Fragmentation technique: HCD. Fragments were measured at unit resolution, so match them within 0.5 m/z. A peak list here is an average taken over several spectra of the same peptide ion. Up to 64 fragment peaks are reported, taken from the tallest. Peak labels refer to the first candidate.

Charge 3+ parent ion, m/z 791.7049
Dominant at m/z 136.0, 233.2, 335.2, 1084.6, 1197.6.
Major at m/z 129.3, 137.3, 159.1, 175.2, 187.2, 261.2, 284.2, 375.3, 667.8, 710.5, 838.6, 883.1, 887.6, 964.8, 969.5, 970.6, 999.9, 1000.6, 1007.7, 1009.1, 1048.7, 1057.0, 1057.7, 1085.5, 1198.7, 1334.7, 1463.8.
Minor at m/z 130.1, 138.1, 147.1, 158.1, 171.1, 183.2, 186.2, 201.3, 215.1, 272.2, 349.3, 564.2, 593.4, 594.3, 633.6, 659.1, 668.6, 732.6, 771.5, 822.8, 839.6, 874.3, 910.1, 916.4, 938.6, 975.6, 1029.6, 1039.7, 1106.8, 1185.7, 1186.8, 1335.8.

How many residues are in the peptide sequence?
A total of 19 residues.

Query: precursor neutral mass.
Evaluating 3 × (m/z − 1.00728) gives 2372.093 Da.

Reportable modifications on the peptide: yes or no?
Yes: carbamidomethylation on C18.

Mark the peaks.
* 175.2 = y1
* 335.2 = y2
* 710.5 = y5
* 838.6 = y6
* 969.5 = y7
* 1084.6 = y8
* 1197.6 = y9
* 1334.7 = y10
* 667.8 = y10++
* 1463.8 = y11
* 732.6 = y11++
* 883.1 = y14++
* 964.8 = y15++
* 1057.0 = y17++
* 261.2 = b2
* 375.3 = b3
* 1039.7 = b9
* 659.1 = y10-H2O++
* 233.2 = a2
* 136.0 = Imm-Y
* 970.6 = y7 isotope
* 1085.5 = y8 isotope
* 1198.7 = y9 isotope
* 1335.8 = y10 isotope

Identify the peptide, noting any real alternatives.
{"FLNAYSTLEHLDMQFLDC[Carbamidomethyl]R": "very high"}

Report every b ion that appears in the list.
b2, b3 and b9.

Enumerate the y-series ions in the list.
y1, y2, y5, y6, y7, y8, y9, y10, y11, y14, y15 and y17.

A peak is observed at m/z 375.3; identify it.
m/z: 375.3 | Ion: b3 | Description: the first 3 residues (FLN), charge 1+